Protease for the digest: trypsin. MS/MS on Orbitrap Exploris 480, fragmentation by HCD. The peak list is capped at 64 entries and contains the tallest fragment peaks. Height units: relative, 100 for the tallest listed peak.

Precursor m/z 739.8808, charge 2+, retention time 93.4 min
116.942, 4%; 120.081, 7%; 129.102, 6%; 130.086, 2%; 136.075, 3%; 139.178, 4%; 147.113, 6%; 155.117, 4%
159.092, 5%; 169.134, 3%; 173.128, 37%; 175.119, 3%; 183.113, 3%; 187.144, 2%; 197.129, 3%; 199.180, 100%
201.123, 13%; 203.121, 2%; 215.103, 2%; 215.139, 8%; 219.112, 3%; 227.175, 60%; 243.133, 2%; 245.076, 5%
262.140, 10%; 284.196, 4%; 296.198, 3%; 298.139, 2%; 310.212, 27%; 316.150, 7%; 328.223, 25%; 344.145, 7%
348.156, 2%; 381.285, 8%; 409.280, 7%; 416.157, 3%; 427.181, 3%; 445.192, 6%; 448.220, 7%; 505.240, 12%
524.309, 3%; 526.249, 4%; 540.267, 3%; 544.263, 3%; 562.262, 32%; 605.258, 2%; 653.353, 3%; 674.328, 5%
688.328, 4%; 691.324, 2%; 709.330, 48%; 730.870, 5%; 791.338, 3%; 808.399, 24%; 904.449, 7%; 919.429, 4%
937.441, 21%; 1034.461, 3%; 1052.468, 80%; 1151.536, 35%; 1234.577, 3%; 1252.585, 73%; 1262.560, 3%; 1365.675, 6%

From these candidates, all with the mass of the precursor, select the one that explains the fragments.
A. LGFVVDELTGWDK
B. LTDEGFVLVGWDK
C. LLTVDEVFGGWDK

The answer is C. How many b and y ions does each candidate match? 5 for A, 6 for B and 14 for C.

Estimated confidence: confident
Peak identities: a(2) at 199.18; y(9) at 1052.47; y(11) at 1252.59; b(2) at 227.18; y(6) at 709.33; internal TV-CO at 173.13; y(10) at 1151.54; y(5) at 562.26; b(3)-H2O at 310.21; b(3) at 328.22; y(7) at 808.40; y(8) at 937.44; internal TV at 201.12; y(4) at 505.24; y(2) at 262.14; internal LT at 215.14; b(4)-H2O at 409.28; internal TVD at 316.15; internal VDE at 344.15; imm F at 120.08; y(3) at 448.22; internal TVDE at 445.19; y(12) at 1365.68; y(1) at 147.11; y(1)-H2O at 129.10; internal DE at 245.08; precursor-H2O²⁺ at 730.87; imm W at 159.09; y(12)-H2O²⁺ at 674.33; y(8)-H2O at 919.43; y(11)-H2O at 1234.58; b(6)-H2O at 653.35; internal GGWD at 416.16; internal LT-H2O at 197.13; internal TV-H2O at 183.11; y(9)-H2O at 1034.46; b(5)-H2O at 524.31; y(1)-NH3 at 130.09; internal LT-CO at 187.14; y(6)-H2O at 691.32; internal VD at 215.10; internal TVD-H2O at 298.14